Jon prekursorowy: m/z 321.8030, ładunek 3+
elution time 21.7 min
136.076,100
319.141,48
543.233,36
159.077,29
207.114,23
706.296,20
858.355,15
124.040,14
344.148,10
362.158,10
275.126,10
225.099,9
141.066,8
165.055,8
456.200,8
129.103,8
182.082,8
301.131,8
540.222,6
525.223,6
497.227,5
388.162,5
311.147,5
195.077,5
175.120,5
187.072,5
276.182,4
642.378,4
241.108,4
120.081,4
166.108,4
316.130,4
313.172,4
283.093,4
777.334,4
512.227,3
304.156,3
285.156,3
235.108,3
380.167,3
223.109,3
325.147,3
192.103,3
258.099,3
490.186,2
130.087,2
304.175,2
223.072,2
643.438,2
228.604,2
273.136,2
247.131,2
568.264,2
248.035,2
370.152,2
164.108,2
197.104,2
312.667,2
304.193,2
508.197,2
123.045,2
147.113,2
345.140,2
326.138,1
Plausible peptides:
#1 DAAYSHHY (confidence 99%)
Modified residues: none
Calculated mass: 962.3882 Da
Precursor mass error: -1.1 ppm
Bonds covered: 6 of 7
From protein: Protein mono-ADP-ribosyltransferase PARP12 (PARP12, Q9H0J9)
Location: 600-607
Order not shown by the fragments: D1-A2
Marked peaks: 136.076 [immonium Y], 159.077 [a2], 182.082 [y1], 187.072 [b2], 197.104 [int. SH-CO], 207.114 [int. AY-CO], 225.099 [int. SH], 228.604 [y3++], 235.108 [int. AY], 247.131 [int. HH-CO], 275.126 [int. HH], 301.131 [y2-H2O], 316.130 [precursor-NH3+++], 319.141 [y2], 344.148 [int. SHH-H2O], 362.158 [int. SHH], 370.152 [int. YSH-H2O], 380.167 [y6-H2O++], 388.162 [int. YSH], 456.200 [y3], 525.223 [y4-H2O], 543.233 [y4], 706.296 [y5], 777.334 [y6]

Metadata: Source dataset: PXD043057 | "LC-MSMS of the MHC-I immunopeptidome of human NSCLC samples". Sample source (organism): Homo sapiens. Sample conditions: material: lung tumor tissue; clinical group: non-small cell lung carcinoma; extract: MHC class I immunoprecipitation (W6/32), eluted peptides. Was there a digestion step? No, the peptides were measured without protease treatment. The measurements were made on orbitrap.